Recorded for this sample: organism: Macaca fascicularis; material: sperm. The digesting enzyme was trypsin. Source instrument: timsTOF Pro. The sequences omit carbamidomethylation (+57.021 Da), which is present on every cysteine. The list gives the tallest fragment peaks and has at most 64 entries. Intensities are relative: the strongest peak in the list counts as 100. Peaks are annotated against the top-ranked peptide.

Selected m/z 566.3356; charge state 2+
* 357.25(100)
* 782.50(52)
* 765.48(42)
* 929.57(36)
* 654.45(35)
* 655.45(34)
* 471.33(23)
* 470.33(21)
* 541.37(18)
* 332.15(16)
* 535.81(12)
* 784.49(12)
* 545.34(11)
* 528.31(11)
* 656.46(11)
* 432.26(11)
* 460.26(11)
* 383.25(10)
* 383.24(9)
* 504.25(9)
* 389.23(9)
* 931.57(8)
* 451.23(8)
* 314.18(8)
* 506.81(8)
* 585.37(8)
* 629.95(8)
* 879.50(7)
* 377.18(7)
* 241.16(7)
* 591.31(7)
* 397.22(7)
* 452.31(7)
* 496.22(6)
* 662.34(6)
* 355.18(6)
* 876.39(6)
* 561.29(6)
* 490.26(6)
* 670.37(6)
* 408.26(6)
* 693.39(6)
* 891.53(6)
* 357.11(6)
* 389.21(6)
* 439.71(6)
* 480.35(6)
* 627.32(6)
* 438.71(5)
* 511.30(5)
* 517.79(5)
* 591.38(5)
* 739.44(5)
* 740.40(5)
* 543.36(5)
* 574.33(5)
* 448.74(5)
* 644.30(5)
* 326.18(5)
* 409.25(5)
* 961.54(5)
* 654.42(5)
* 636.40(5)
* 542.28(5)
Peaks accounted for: 357.25 is y3 +PLK, 470.33 is y4 +L, 541.37 is y5 +A, 654.45 is y6 +L, 782.50 is y7 +Q, 929.57 is y8 +F, 591.31 is b5, 662.34 is b6 +A, 765.48 is y7-NH3, 383.24 is y7-NH3²⁺, 506.81 is y9-H2O²⁺, 332.15 is b3-H2O, 377.18 is internal TFQ, 389.21 is internal FQL, 490.26 is internal TFQL
Peptide matches:
#1 TTFQLALPLK, probability 0.99
Modifications: none; Precursor mass error: -11.7 ppm; Intensity explained: 49%; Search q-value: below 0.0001; Order not fixed by the main ion series: P8-K10